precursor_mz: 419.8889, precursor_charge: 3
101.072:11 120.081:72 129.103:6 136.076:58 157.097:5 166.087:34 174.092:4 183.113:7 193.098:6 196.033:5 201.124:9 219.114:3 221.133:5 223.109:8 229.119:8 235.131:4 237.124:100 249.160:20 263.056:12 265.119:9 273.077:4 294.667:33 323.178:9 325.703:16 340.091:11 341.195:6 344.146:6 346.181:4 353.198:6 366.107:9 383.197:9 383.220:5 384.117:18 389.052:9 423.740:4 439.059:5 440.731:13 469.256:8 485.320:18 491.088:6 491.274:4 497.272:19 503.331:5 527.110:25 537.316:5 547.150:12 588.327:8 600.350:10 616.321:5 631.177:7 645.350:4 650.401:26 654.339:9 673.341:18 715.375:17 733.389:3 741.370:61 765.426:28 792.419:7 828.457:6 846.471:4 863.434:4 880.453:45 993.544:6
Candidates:
* TYLDDLRSKF (confident)
Mods: none
Chemical formula: C57H88N14O18
Precursor mass error: +3.8 ppm
Intensity explained: 52%
Backbone bonds with an ion: 6 of 9
Species: Homo sapiens
Observed mass: 1256.645 Da
Ion assignments: 120.08 is immonium F, 136.08 is immonium Y, 166.09 is y1, 201.12 is int. LD-CO, 229.12 is int. LD, 237.12 is a2, 265.12 is b2, 325.70 is y5(2+), 344.15 is int. LDD, 383.22 is y6(2+), 440.73 is y7(2+), 485.32 is int. LRSK, 497.27 is y8(2+), 537.32 is y4, 650.40 is y5, 765.43 is y6, 863.43 is y7-NH3, 880.45 is y7, 993.54 is y8

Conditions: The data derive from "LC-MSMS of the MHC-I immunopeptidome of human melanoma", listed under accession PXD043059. The biological source of the sample is Homo sapiens. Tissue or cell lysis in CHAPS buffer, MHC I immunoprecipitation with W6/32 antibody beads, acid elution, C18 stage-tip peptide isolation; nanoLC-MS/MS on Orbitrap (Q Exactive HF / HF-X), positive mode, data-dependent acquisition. Experimental condition: extract: MHC class I immunoprecipitated peptides. The peptides under study were measured in the absence of a protease digestion step.